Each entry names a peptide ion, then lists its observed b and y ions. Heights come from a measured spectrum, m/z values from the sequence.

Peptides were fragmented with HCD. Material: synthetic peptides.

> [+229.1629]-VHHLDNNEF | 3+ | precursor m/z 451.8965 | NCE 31
166.086 [60] <y1>; 233.652 [1] <b2(2+)>; 302.182 [55] <b3(2+)>; 329.239 [19] <b1>; 358.724 [25] <b4(2+)>; 416.237 [62] <b5(2+)>
466.298 [92] <b2>; 473.259 [76] <b6(2+)>; 530.280 [100] <b7(2+)>; 594.802 [20] <b8(2+)>; 603.356 [45] <b3>; 716.440 [13] <b4>
831.467 [7] <b5>; 945.510 [2] <b6>

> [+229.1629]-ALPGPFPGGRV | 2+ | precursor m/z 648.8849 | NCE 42
274.187 [1] <y2>; 301.207 [100] <b1>; 331.209 [1] <y3>; 388.230 [1] <y4>; 414.291 [55] <b2>; 442.243 [1] <y9(2+)>
485.283 [12] <y5>; 511.344 [2] <b3>; 568.366 [23] <b4>; 590.345 [2] <b10(2+)>; 632.352 [1] <y6>; 729.404 [4] <y7>
786.426 [8] <y8>; 812.487 [8] <b6>; 883.478 [34] <y9>; 996.562 [6] <y10>

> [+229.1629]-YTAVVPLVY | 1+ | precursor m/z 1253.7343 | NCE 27
393.234 [2] <b1>; 491.286 [3] <y4>; 494.281 [2] <b2>; 565.318 [7] <b3>; 590.355 [1] <y5>; 664.387 [32] <b4>
763.455 [100] <b5>; 860.508 [1] <b6>; 973.592 [8] <b7>; 1072.660 [16] <b8>

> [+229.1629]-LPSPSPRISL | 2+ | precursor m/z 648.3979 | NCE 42
132.102 [3] <y1>; 219.134 [8] <y2>; 332.218 [1] <y3>; 343.254 [100] <b1>; 385.232 [3] <y7(2+)>; 440.307 [3] <b2>
482.793 [12] <b7(2+)>; 527.339 [17] <b3>; 539.335 [1] <b8(2+)>; 582.851 [2] <b9(2+)>; 585.372 [10] <y5>; 672.404 [2] <y6>
711.424 [15] <b5>; 769.457 [11] <y7>; 856.489 [5] <y8>; 953.541 [62] <y9>

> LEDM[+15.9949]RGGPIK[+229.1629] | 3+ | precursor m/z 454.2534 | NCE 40
243.134 [10] <b2>; 293.710 [13] <y3(2+)>; 376.276 [100] <y1>; 428.782 [19] <y6(2+)>; 489.360 [27] <y2>; 502.300 [19] <y7(2+)>
559.813 [8] <y8(2+)>; 586.413 [35] <y3>; 624.334 [6] <y9(2+)>; 643.434 [23] <y4>; 700.456 [48] <y5>; 775.340 [6] <b7>

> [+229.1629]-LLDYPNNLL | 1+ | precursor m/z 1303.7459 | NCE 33
343.254 [18] <b1>; 456.338 [13] <b2>; 570.325 [6] <y5>; 571.365 [100] <b3>; 733.388 [3] <y6>; 734.429 [38] <b4>
831.481 [3] <b5>; 945.524 [6] <b6>; 1059.567 [11] <b7>; 1172.651 [7] <b8>

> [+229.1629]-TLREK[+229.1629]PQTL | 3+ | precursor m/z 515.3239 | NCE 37
132.102 [40] <y1>; 233.150 [67] <y2>; 300.705 [40] <b3(2+)>; 331.218 [40] <b1>; 365.226 [33] <b4(2+)>; 458.261 [100] <y4>
543.855 [67] <b5(2+)>; 550.835 [13] <y7(2+)>; 592.382 [27] <b6(2+)>; 607.377 [60] <y8(2+)>; 656.411 [27] <b7(2+)>; 729.446 [27] <b4>
815.519 [20] <y5>; 944.561 [13] <y6>